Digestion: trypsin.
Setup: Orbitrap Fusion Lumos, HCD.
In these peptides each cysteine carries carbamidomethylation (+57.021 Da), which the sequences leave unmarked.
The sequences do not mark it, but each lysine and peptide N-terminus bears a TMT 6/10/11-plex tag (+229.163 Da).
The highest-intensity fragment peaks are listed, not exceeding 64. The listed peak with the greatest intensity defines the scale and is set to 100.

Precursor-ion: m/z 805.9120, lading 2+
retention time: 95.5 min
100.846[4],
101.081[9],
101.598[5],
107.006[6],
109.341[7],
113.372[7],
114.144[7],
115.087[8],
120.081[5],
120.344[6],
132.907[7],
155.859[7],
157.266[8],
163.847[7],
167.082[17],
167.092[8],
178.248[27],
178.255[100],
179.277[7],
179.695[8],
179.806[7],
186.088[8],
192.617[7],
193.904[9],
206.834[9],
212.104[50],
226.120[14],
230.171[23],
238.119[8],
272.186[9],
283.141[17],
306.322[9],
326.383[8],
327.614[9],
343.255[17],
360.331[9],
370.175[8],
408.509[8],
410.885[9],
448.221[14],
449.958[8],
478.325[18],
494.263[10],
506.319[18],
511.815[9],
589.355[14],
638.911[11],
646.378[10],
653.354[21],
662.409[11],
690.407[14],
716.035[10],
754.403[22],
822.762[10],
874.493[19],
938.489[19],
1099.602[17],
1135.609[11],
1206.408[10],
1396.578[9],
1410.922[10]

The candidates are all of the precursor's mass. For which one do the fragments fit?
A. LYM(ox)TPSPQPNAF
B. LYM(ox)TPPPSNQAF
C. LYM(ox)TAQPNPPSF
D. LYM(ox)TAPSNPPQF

Choice A, LYM(ox)TPSPQPNAF.

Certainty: 99%
Fragment assignments: 120.081 [F immonium], 230.171 [intact tag], 343.255 [b1], 448.221 [y4], 478.325 [a2], 506.319 [b2], 589.355 [b3-64], 653.354 [b3], 690.407 [b4-64], 754.403 [b4], 874.493 [b6-64], 938.489 [b6], 1099.602 [b8-64]